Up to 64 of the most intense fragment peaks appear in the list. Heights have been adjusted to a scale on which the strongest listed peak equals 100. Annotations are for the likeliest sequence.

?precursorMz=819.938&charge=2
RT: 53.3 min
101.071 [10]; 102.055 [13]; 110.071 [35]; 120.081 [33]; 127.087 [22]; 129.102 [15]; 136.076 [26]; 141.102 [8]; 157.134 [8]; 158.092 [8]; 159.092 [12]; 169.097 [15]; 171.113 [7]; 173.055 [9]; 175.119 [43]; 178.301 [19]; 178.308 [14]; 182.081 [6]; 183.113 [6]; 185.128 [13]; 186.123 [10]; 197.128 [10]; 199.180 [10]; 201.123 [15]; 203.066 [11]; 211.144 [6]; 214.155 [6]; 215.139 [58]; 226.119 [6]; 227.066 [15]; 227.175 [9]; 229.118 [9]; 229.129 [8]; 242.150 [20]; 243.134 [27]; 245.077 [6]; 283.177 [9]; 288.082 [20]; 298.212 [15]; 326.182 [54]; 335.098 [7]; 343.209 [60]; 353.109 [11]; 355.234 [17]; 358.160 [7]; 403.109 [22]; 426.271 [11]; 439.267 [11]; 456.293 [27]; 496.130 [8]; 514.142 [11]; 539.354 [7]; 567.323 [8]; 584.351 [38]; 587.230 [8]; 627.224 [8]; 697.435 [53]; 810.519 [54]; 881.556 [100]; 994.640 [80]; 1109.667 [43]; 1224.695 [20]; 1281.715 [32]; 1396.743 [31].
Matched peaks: 175.12 [y1+ +R] | 343.21 [y3+ +PA] | 456.29 [y4+ +L] | 584.35 [y5+ +Q] | 697.44 [y6+ +I] | 810.52 [y7+ +L] | 881.56 [y8+ +A] | 994.64 [y9+ +I] | 1109.67 [y10+ +D] | 1224.70 [y11+ +N(+0.98)] | 1281.72 [y12+ +G] | 1396.74 [y13+ +D] | 243.13 [b2+ +IE] | 358.16 [b3+ +D] | 158.09 [y1-NH3+] | 229.13 [y2-NH3+] | 326.18 [y3-NH3+] | 439.27 [y4-NH3+] | 567.32 [y5-NH3+] | 627.22 [b6-H2O+] | 215.14 [a2+] | 141.10 [int(PA-CO)] | 157.13 [int(IA-CO)] | 169.10 [int(PA)] | 173.06 [int(DG)] | 185.13 [int(IA)] | 199.18 [int(LI-CO)] | 201.12 [int(DI-CO)] | 211.14 [int(LP)] | 214.16 [int(IQ-CO)] | 227.07 [int(ED-H2O)] | 227.18 [int(LI)] | 229.12 [int(DI)] | 242.15 [int(IQ)] | 245.08 [int(ED)] | 288.08 [int(DGN(+0.98))] | 298.21 [int(IAL)] | 355.23 [int(LIQ)] | 403.11 [int(DGN(+0.98)D)] | 426.27 [int(ALIQ)] | 101.07 [immonium Q] | 102.06 [immonium E]
Proposed peptide: IEDGN(+0.98)DIALIQLPAR
Posterior probability: 0.99
Mods: deamidation on N5; Calculated monoisotopic mass: 1637.8625 Da; Intensity explained: 78%; Bond coverage: 12 of 14; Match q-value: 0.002; Measured neutral mass: 1637.861 Da

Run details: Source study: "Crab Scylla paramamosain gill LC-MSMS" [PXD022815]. The sample analysed here came from Scylla paramamosain. Label-free proteomics of mud crab gills to study responses to low (5 ppt) and high (33 ppt) salinity compared with 25 ppt control, after 6 hours and 10 days of exposure. Three individuals per group were sampled. Enzymatic digestion was performed using trypsin. Instrument: Orbitrap Fusion Lumos, HCD.